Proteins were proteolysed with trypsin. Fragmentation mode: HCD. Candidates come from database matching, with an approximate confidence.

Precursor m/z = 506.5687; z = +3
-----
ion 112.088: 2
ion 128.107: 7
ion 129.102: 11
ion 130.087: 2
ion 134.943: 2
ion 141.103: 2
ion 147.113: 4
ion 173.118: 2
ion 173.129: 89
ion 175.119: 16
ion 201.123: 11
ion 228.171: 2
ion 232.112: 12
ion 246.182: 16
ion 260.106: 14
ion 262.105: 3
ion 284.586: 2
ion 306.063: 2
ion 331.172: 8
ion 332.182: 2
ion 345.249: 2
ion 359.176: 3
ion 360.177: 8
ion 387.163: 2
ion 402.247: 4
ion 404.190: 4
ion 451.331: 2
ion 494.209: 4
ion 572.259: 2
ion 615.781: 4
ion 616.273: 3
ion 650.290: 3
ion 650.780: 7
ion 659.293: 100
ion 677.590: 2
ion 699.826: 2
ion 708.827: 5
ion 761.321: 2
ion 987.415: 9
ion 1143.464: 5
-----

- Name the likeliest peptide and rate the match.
    TVSSRPENNENDR - 0.99

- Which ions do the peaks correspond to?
  y11^2+	659.29
a2	173.13
y1	175.12
b2	201.12
y8	987.42
SSR internal	331.17
y11-NH3^2+	650.78
y12^2+	708.83
y10^2+	615.78
y3	404.19
y8^2+	494.21
y11-H2O^2+	650.29
y3-NH3	387.16
y6	761.32
y9^2+	572.26
y12-H2O^2+	699.83
Imm-R-NH3	112.09

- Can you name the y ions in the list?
  y1, y3, y6, y8, y9, y10, y11 and y12.

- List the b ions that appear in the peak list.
  b2.